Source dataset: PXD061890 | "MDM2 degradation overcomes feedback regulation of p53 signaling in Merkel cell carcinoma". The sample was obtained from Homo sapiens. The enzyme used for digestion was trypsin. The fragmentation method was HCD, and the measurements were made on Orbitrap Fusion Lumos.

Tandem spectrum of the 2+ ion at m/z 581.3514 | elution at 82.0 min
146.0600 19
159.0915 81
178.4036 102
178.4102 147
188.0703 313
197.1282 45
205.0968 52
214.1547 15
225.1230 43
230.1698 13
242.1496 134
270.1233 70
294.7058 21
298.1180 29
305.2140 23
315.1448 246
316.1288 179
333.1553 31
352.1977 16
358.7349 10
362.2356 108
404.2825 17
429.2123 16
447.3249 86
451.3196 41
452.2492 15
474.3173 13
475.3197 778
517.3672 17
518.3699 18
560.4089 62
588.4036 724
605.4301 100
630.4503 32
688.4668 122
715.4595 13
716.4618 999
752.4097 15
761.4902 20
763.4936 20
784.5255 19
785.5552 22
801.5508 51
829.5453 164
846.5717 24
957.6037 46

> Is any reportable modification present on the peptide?
Yes, this peptide carries a TMTpro tag on the N-terminus.

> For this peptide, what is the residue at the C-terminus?
W = tryptophan.

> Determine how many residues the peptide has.
A total of 7 residues.

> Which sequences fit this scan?
(+304.21)-GLLQLQW, 99%

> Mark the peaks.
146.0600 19 unknown
159.0915 81 Imm-W
178.4036 102 unknown
178.4102 147 unknown
188.0703 313 unknown
197.1282 45 unknown
205.0968 52 y1
214.1547 15 int. LQ-CO
225.1230 43 unknown
230.1698 13 unknown
242.1496 134 int. LQ
270.1233 70 unknown
294.7058 21 unknown
298.1180 29 unknown
305.2140 23 whole tag
315.1448 246 y2-H2O
316.1288 179 y2-NH3
333.1553 31 y2
352.1977 16 unknown
358.7349 10 unknown
362.2356 108 b1
404.2825 17 unknown
429.2123 16 y3-NH3
447.3249 86 a2
451.3196 41 unknown
452.2492 15 unknown
474.3173 13 unknown
475.3197 778 b2
517.3672 17 unknown
518.3699 18 unknown
560.4089 62 a3
588.4036 724 b3
605.4301 100 unknown
630.4503 32 unknown
688.4668 122 a4
715.4595 13 unknown
716.4618 999 b4
752.4097 15 unknown
761.4902 20 unknown
763.4936 20 unknown
784.5255 19 unknown
785.5552 22 unknown
801.5508 51 a5
829.5453 164 b5
846.5717 24 unknown
957.6037 46 b6